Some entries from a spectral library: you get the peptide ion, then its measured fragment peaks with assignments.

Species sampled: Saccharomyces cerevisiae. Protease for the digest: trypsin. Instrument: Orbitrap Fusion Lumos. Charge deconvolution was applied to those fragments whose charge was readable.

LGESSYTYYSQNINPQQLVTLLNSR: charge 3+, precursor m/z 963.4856
201.123	2	int VT
215.139	6	int TL
216.098	4	int SQ
226.119	16	int PQ
228.134	4	int NI
242.149	2	int QL
243.108	2	int QN
243.133	3	?
243.145	3	?
262.151	3	y2
274.104	3	int GES
330.141	4	int SQN
354.178	16	int PQQ
369.177	5	b4-18
376.194	9	y3
387.189	6	b4
421.173	3	?
440.234	2	?
467.261	6	int PQQL
489.279	16	y4
540.243	2	?
566.331	2	int PQQLV
602.362	12	y5
617.850	2	?
703.411	56	y6
720.323	5	b7-18
737.385	2	?
738.326	2	b7
769.353	3	?
802.479	45	y7
840.411	2	?
853.381	2	?
883.389	5	b8-18
884.403	3	?
901.398	3	b8
915.563	42	y8
967.408	2	?
997.503	5	?
1006.390	2	?
1006.516	3	?
1025.617	2	y9-18
1026.598	8	y9-17
1036.466	2	?
1043.622	49	y9
1046.449	7	b9-18
1154.654	6	y10-17
1171.680	9	y10
1211.608	3	?
1226.634	7	?
1251.705	11	y11-17
1268.733	100	y11
1279.546	3	b11
1284.657	11	?
1340.650	3	?
1363.674	5	?
1382.777	29	y12
1393.583	6	b12
1394.751	2	?
1397.728	3	?
1427.679	13	?
1496.857	3	?
1506.666	7	b13
1597.771	2	?
1620.715	6	b14
Confidence: 0.99

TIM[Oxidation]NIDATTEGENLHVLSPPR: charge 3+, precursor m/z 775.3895
187.071	14	int DA
187.144	56	a2
200.139	9	?
212.102	7	?
215.066	10	?
215.138	19	b2
217.064	9	?
248.160	16	?
262.085	31	int M[Oxidation]N
289.120	7	?
309.119	7	?
319.197	15	?
330.093	18	?
347.174	8	?
353.142	7	?
362.174	17	b3
369.224	54	y3
375.170	23	int IM[Oxidation]N
403.162	9	?
433.203	16	?
445.119	16	?
456.255	41	y4
476.216	9	b4
496.130	10	?
504.240	18	?
514.140	21	?
532.150	17	?
569.339	55	y5
591.272	48	?
613.208	14	?
668.407	39	y6
704.355	48	?
714.255	30	?
762.372	8	?
805.465	59	y7
817.440	8	?
818.443	14	?
827.339	8	?
904.446	15	?
918.485	28	?
919.489	49	?
1017.549	19	?
1032.591	32	y9
1068.453	8	?
1104.584	11	?
1161.630	7	y10
1167.528	9	?
1218.654	81	y11
1280.608	13	?
1347.692	31	y12
1367.635	9	?
1448.744	52	y13
1461.753	28	?
1549.785	16	y14
1550.786	36	?
1590.771	10	?
1620.827	33	y15
1630.764	7	?
1647.793	16	?
1665.806	25	?
1718.831	29	y16-17
1735.852	100	y16
1848.926	15	y17
1962.987	13	y18
Confidence: 0.99